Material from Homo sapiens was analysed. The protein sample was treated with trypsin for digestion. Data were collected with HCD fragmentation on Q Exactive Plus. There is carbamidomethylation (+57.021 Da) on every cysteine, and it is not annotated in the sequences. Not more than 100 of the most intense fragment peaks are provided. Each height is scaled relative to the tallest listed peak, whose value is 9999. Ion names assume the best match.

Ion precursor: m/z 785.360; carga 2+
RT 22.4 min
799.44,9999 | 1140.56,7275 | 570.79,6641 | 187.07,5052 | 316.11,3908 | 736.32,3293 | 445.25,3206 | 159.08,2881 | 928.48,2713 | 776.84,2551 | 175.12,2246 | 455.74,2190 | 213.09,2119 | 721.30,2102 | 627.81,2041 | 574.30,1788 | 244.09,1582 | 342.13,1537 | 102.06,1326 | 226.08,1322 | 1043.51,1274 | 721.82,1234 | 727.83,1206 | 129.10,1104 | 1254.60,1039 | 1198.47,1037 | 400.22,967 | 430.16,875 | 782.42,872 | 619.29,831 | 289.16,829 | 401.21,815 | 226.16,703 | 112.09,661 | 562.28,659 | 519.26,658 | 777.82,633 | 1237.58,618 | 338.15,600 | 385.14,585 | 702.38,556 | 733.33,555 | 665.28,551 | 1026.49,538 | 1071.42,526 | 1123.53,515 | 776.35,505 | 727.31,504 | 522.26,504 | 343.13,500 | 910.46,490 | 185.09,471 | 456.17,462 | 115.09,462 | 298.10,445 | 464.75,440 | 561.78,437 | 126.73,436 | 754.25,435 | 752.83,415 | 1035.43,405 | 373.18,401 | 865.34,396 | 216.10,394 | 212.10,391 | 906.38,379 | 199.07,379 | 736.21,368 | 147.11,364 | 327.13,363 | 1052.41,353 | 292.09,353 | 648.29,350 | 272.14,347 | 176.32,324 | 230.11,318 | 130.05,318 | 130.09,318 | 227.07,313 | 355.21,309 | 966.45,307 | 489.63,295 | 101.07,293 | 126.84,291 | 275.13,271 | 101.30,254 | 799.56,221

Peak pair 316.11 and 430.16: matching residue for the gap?
A difference of 114.05 is observed; it matches asparagine (N), residue mass 114.04.

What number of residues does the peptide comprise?
Peptide length = 14 residues.

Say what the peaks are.
175.12 is y1; 289.16 is y2; 445.25 is y4; 574.30 is y5; 702.38 is y6; 799.44 is y7; 400.22 is y7++; 928.48 is y8; 464.75 is y8++; 1043.51 is y9; 522.26 is y9++; 1140.56 is y10; 570.79 is y10++; 1254.60 is y11; 627.81 is y11++; 187.07 is b2; 316.11 is b3; 430.16 is b4; 272.14 is y2-NH3; 782.42 is y7-NH3; 455.74 is y8-H2O++; 1026.49 is y9-NH3; 1123.53 is y10-NH3; 561.78 is y10-H2O++; 1237.58 is y11-NH3; 619.29 is y11-NH3++; 298.10 is b3-H2O; 754.25 is b7-NH3; 159.08 is a2; 185.09 is int. PD-CO; 212.10 is int. NP; 213.09 is int. PD; 216.10 is int. EN-CO; 226.08 is int. EN-H2O; 226.16 is int. PK; 244.09 is int. EN; 327.13 is int. NPD; 342.13 is int. PDE; 456.17 is int. ENPD; 102.06 is E immonium; 112.09 is R-NH3 immonium

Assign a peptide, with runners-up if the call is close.
DAENPDEPKEGVNR (near certain)
Likely co-fragmented peptide: ESRYEEEEEQSR, 2+, precursor 785.83. Ions: 373.18 is b3; 519.26 is y4; 665.28 is b5; 906.38 is y7; 1035.43 is y8